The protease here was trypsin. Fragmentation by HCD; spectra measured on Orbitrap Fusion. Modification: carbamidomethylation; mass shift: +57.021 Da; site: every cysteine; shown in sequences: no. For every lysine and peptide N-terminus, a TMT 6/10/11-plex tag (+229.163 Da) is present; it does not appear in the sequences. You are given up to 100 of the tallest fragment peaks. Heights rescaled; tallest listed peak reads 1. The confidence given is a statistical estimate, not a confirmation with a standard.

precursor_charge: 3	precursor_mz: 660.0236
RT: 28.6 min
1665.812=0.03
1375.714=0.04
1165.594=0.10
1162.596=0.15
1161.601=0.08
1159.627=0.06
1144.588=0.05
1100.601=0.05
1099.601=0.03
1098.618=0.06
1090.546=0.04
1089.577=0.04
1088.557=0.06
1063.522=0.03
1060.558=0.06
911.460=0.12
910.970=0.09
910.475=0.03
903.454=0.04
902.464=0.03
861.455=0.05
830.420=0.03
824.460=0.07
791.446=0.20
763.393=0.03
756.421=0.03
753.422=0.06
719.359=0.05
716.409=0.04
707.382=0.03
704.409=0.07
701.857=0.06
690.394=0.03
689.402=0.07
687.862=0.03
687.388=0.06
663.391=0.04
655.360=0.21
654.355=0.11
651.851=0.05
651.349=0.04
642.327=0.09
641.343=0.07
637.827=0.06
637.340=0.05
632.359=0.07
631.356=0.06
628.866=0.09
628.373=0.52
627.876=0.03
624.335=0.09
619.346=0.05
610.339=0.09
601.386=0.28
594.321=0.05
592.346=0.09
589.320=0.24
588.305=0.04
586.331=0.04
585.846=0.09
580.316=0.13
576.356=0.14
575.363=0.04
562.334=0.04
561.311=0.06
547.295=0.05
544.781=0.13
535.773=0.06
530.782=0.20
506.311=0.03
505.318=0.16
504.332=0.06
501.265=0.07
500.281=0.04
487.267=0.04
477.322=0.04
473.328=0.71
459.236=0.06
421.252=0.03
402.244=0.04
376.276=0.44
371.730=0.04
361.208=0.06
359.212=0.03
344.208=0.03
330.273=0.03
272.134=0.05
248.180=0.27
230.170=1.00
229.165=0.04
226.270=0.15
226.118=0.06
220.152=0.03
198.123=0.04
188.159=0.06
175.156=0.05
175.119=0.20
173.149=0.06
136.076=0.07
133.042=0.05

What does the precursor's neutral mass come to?
The neutral mass is 1977.049 Da, from (m/z − 1.00728) × 3.

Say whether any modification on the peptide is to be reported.
Yes; deamidation on Q13.

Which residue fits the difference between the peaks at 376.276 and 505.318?
It works out to 129.042, which fits glutamine (Q) with deamidation (residue mass 129.043).

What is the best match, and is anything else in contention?
MRPGVACSVSQAQ[+0.9840]K
Estimated confidence: secure, 99%

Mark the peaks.
376.276 [y1], 505.318 [y2], 576.356 [y3], 704.409 [y4], 791.446 [y5], 654.355 [y10^2], 361.208 [b1], 421.252 [b6^2], 501.265 [b7^2], 1088.557 [b8], 544.781 [b8^2], 594.321 [b9^2], 637.827 [b10^2], 701.857 [b11^2], 687.388 [y4-17], 500.281 [b2-17], 753.422 [b5-17], 824.460 [b6-17], 535.773 [b8-18^2], 1060.558 [a8], 133.042 [immonium C(cam)], 230.170 [whole tag]

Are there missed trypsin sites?
It has none.